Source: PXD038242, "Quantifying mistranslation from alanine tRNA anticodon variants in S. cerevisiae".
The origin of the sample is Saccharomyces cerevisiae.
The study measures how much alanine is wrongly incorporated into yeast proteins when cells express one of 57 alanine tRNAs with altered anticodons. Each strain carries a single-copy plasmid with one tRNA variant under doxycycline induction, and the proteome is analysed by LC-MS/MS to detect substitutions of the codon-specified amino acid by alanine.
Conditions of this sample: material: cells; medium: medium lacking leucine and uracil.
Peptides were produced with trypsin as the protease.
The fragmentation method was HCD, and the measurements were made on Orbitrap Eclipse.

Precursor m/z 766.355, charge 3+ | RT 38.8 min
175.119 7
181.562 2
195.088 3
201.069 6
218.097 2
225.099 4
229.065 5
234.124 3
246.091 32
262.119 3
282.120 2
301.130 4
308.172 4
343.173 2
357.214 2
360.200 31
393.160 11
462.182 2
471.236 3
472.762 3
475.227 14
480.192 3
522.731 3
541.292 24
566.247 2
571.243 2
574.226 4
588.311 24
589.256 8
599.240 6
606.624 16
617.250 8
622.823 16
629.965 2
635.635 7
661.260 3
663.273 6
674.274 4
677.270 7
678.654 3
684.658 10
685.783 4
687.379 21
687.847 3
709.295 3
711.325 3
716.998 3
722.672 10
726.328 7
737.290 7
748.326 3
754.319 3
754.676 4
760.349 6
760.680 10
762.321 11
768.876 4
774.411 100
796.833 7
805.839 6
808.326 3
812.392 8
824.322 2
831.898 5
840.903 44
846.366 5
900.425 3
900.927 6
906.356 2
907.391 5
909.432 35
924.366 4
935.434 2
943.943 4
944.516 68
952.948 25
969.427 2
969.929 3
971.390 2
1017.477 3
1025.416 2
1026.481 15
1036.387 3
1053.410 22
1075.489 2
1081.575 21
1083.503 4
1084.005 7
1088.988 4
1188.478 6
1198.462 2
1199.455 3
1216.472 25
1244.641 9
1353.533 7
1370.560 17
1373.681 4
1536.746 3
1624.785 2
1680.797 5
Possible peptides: {"MNFSHGSYEYHK[Acetyl]SVIDNAR": "99%"}
Modified residues: acetylation on K12
Calculated monoisotopic mass: 2296.0331 Da
Bonds covered: 17 of 18
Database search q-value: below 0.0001
Protein's organism: Saccharomyces cerevisiae
Observed mass: 2296.043 Da
Order not shown by the fragments: N17-A18
Fragment assignments:
m/z 175.12: y1 +R
m/z 360.20: y3 +NA
m/z 475.23: y4 +D
m/z 588.31: y5 +I
m/z 687.38: y6 +V
m/z 774.41: y7 +S
m/z 944.52: y8 +K[Acetyl]
m/z 472.76: y8^2+
m/z 1081.58: y9 +H
m/z 541.29: y9^2+
m/z 1244.64: y10 +Y
m/z 622.82: y10^2+
m/z 1373.68: y11 +E
m/z 1536.75: y12 +Y
m/z 768.88: y12^2+
m/z 812.39: y13^2+ +S
m/z 1680.80: y14 +G
m/z 840.90: y14^2+
m/z 909.43: y15^2+ +H
m/z 952.95: y16^2+ +S
m/z 635.64: y16^3+
m/z 1026.48: y17^2+ +F
m/z 684.66: y17^3+
m/z 1083.50: y18^2+ +N
m/z 722.67: y18^3+
m/z 246.09: b2 +MN
m/z 393.16: b3 +F
m/z 480.19: b4 +S
m/z 617.25: b5 +H
m/z 674.27: b6 +G
m/z 924.37: b8 +SY
m/z 1053.41: b9 +E
m/z 1216.47: b10 +Y
m/z 1353.53: b11 +H
m/z 677.27: b11^2+
m/z 762.32: b12^2+ +K[Acetyl]
m/z 805.84: b13^2+ +S
m/z 969.43: b16^2+ +VID
m/z 343.17: y3-NH3
m/z 831.90: y14-H2O^2+
m/z 900.43: y15-H2O^2+
m/z 900.93: y15-NH3^2+
m/z 943.94: y16-H2O^2+
m/z 1017.48: y17-H2O^2+
m/z 229.07: b2-NH3
m/z 462.18: b4-H2O
m/z 599.24: b5-H2O
m/z 906.36: b8-H2O
m/z 1036.39: b9-NH3
m/z 1198.46: b10-H2O
m/z 1199.46: b10-NH3
m/z 796.83: b13-H2O^2+
m/z 846.37: b14-H2O^2+
m/z 218.10: a2
m/z 589.26: a5
m/z 1025.42: a9
m/z 1188.48: a10
m/z 760.35: parent-H2O^3+
m/z 760.68: parent-NH3^3+
m/z 195.09: int. HG
m/z 225.10: int. SH
m/z 234.12: int. NF-CO
m/z 262.12: int. NF
m/z 282.12: int. SHG
m/z 301.13: int. YH
m/z 308.17: int. HK[Acetyl]
m/z 357.21: int. K[Acetyl]SV
m/z 471.24: int. YHK[Acetyl]
m/z 969.93: b16^2+ isotope
m/z 1084.01: y18^2+ isotope